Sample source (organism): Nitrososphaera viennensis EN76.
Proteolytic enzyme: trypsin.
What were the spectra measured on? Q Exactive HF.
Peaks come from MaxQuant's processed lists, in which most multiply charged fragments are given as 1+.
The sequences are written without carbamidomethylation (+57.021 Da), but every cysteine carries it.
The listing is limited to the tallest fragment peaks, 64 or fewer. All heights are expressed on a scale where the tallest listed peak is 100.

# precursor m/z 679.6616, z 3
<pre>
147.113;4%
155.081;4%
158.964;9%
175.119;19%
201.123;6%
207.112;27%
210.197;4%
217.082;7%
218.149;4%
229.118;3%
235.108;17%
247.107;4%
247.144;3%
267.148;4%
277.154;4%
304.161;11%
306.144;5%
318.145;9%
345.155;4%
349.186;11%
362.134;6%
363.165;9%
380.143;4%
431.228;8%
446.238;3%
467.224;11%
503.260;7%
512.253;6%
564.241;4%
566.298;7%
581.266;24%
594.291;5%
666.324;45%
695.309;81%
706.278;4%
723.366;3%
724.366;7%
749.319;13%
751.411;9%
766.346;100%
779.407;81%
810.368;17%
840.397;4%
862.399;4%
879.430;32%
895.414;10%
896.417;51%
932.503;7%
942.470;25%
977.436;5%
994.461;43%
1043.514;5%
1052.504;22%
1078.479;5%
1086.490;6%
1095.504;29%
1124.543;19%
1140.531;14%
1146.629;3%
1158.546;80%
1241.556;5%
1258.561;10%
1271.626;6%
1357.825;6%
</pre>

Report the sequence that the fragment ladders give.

The precursor ion at m/z 679.6616 carries charge 3+, so its neutral mass is 2035.963 Da.

y ladder (C-terminus first), start = water + proton (19.018):
y1 175.119: +156.101 = R
y2 304.161: +129.042 = E
y3 467.224: +163.063 = Y
y4 581.266: +114.042 = N
y5 695.309: +114.043 = N
y6 766.346: +71.037 = A
y7 879.430: +113.084 = L/I
y8 994.461: +115.031 = D
y9 1095.504: +101.043 = T
y10 1258.561: +163.057 = Y
MH+ minus the last y ion: 778.41 = a stretch that the mass alone does not identify

For the b series, read from the N-terminus and start from a proton (1.007):
b? 349.186: +348.179 = a stretch that the mass alone does not identify
b? 446.238: +97.052 = P
b? 503.260: +57.022 = G
b? 666.324: +163.064 = Y
b? 779.407: +113.083 = L/I
b? 942.470: +163.063 = Y
b? 1043.514: +101.044 = T
b? 1158.546: +115.032 = D
b? 1271.626: +113.080 = L/I

What the steps support is <348.179>PGYLYTDLANNYER; they leave the rest open. I and L are not distinguished.

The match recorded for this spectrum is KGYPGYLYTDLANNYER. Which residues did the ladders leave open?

348.179 Da is KGY, whose residues add up to 348.180.
Total: 2035.964 Da calculated, 2035.963 Da from the precursor.

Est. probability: 0.99
Identified fragments:
mz,ion
766.346,y6
779.407,b7
695.309,y5
1158.546,b10
666.324,b6
994.461,y8
879.430,y7
1095.504,y9
942.470,b8
581.266,y4
175.119,y1
1140.531,b10-H2O
749.319,y6-NH3
349.186,b3
304.161,y2
467.224,y3
1258.561,y10
751.411,a7
318.145,internal GYP
431.228,internal PGYL
217.082,internal TD
503.260,b5
201.123,internal DL-CO
1271.626,b11
362.134,internal YTD-H2O
977.436,y8-NH3
594.291,internal PGYLY
1043.514,b9
1078.479,y9-NH3
862.399,y7-NH3
380.143,internal YTD
564.241,y4-NH3
155.081,internal PG
277.154,internal YL
229.118,internal DL
446.238,b4